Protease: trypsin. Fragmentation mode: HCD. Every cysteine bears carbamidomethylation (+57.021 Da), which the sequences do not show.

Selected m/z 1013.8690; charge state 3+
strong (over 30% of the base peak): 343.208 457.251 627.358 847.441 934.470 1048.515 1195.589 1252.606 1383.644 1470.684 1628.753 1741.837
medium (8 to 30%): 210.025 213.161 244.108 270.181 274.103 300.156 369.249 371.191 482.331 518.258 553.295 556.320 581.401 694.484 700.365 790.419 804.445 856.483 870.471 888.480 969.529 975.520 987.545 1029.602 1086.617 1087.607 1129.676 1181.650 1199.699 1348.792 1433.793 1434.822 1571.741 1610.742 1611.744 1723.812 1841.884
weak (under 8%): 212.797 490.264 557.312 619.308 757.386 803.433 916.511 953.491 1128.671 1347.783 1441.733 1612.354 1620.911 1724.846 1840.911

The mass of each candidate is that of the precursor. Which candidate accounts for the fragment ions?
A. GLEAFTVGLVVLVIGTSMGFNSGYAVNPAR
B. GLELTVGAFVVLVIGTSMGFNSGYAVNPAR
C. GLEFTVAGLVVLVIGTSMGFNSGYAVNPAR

A fits best. b and y ion matches: 24 for A, 21 for B and 21 for C.

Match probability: 0.99
Fragment ions: y3 343.208 | y4 457.251 | y5 556.320 | y6 627.358 | y7 790.419 | y8 847.441 | y9 934.470 | y10 1048.515 | y11 1195.589 | y12 1252.606 | y13 1383.644 | y14 1470.684 | y15 1571.741 | y16 1628.753 | y17 1741.837 | y18 1840.911 | b3 300.156 | b4 371.191 | b5 518.258 | b6 619.308 | b9 888.480 | b10 987.545 | b11 1086.617 | b12 1199.699 | y16-H2O 1610.742 | y17-H2O 1723.812 | b7-H2O 700.365 | b8-H2O 757.386 | b9-H2O 870.471 | b10-H2O 969.529 | a5 490.264 | internal-LV 213.161 | internal-VGL 270.181 | internal-VGLV 369.249 | y16-H2O+i 1611.744